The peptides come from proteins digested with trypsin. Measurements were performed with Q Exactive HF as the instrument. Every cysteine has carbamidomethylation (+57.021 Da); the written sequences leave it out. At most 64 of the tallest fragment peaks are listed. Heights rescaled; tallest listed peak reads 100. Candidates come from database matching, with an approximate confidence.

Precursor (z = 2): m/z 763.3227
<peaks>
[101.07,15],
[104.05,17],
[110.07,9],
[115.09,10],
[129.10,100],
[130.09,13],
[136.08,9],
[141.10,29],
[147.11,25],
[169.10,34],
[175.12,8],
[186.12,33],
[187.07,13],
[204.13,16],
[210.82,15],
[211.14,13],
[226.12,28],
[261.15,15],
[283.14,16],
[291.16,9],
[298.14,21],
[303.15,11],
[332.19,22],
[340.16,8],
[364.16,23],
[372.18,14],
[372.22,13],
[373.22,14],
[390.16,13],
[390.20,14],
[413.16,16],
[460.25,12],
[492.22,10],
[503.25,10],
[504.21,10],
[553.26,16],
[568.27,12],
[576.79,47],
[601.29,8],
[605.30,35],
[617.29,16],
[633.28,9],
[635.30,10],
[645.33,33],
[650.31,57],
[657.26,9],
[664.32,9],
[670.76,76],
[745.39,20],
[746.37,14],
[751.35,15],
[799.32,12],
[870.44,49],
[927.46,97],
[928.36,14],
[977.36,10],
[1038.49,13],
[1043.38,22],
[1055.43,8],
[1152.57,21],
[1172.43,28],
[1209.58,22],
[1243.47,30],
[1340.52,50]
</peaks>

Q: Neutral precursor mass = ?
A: Result 1524.631 Da; calc: (m/z − 1.00728) × 2.

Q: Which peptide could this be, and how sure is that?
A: GKPAEDECFQCGK
Confidence: 99%

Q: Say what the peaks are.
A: 129.10 (y1-18); 670.76 (y11^2); 1340.52 (y11); 169.10 (b2-17); 186.12 (b2); 1243.47 (y10); 1172.43 (y9); 147.11 (y1); 364.16 (y3); 1043.38 (y8); 298.14 (PAE internal); 413.16 (PAED internal); 204.13 (y2); 101.07 (immonium Q); 928.36 (y7); 130.09 (y1-17); 799.32 (y6); 492.22 (y4)

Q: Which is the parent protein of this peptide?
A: RNA-binding protein lark-like isoform X1 (LOC116299349, A0A6P8I5L5, Actinia tenebrosa), residues 129 to 141.

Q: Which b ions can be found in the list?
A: b2.